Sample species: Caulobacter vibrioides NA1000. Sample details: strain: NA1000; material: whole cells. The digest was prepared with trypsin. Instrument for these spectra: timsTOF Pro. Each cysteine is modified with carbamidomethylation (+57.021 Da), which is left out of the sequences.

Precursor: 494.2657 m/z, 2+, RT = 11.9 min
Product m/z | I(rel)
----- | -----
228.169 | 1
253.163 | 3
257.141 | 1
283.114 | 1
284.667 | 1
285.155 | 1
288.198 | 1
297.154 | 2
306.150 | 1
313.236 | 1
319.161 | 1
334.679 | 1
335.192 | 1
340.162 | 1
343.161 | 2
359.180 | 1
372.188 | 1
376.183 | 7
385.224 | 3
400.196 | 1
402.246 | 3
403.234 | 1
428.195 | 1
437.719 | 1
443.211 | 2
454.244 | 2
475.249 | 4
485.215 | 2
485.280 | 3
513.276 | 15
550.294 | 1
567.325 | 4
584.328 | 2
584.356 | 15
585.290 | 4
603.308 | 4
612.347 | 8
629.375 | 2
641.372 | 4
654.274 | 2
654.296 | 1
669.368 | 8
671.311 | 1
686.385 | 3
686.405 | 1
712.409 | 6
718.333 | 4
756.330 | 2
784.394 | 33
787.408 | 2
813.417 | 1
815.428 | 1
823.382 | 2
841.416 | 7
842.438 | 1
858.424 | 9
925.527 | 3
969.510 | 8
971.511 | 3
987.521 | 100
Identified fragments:
319.16 → y3+ +DGK
376.18 → y4+ +G
475.25 → y5+ +V
603.31 → y6+ +Q
718.33 → y7+ +D
437.72 → y8++ +R
385.22 → b3+ +IRD
513.28 → b4+ +Q
257.14 → b4++
612.35 → b5+ +V
669.37 → b6+ +G
335.19 → b6++
784.39 → b7+ +D
841.42 → b8+ +G
585.29 → y6-H2O+
253.16 → b2-NH3+
485.28 → a4+
641.37 → a6+
813.42 → a8+
987.52 → p+
285.16 → internal QVG
343.16 → internal DQV
400.20 → internal RDQ
Peptide call: IRDQVGDGK, probability 99%
Molecular formula: C40H70N14O15; Precursor error: +2.4 ppm; Bonds covered: 8 of 8; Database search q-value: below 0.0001; Source protein: GMP synthase [glutamine-hydrolyzing] (guaA, B8GVI7); Protein's organism: Caulobacter vibrioides; Measured neutral mass: 986.517 Da